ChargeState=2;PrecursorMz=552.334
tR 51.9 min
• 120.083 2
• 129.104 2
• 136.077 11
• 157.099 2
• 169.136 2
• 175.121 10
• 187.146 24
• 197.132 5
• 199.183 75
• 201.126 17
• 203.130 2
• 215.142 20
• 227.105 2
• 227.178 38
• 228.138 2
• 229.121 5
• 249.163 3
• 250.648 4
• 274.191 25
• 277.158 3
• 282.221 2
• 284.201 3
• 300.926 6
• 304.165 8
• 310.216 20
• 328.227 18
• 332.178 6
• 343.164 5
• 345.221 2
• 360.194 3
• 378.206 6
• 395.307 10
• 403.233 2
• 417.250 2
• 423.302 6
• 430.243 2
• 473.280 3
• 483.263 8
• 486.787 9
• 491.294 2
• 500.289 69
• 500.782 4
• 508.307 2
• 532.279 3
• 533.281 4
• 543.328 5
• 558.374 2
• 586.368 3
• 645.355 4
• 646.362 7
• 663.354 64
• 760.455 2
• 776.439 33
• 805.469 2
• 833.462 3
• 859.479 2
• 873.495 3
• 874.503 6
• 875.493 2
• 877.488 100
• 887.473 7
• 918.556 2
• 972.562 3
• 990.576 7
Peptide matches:
  LLTLYPEVR [0.99]
Modifications: none; Molecular formula: C52H86N12O14; Calculated monoisotopic mass: 1102.6386 Da; Bonds covered: 8 of 8; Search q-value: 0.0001; Order not shown by the fragments: none
Fragment assignments: {"Y immonium": 136.077, "y1": 175.121, "internal LT-CO": 187.146, "internal LT-H2O": 197.132, "a2": 199.183, "internal EV-CO": 201.126, "internal LT": 215.142, "internal PE": 227.105, "b2": 227.178, "internal EV": 229.121, "internal LY-CO": 249.163, "y4++": 250.648, "y2": 274.191, "internal LY": 277.158, "b3-H2O": 310.216, "b3": 328.227, "y5++": 332.178, "internal TLY-H2O": 360.194, "internal TLY": 378.206, "y3": 403.233, "b4-H2O": 423.302, "y7-H2O++": 430.243, "y4-NH3": 483.263, "y8-H2O++": 486.787, "internal LTLY": 491.294, "y4": 500.289, "prec-H2O++": 543.328, "b5-H2O": 586.368, "y5": 663.354, "y6": 776.439, "y7-H2O": 859.479, "y7": 877.488, "y8-H2O": 972.562, "y8": 990.576}

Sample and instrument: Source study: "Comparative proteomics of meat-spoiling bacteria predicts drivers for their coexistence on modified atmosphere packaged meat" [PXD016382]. Recorded for this sample: material: bacterial cells; medium: meat simulation medium; time: exponential growth phase. Proteolysis was carried out with trypsin. Note that the data were acquired on Q Exactive HF-X with HCD fragmentation.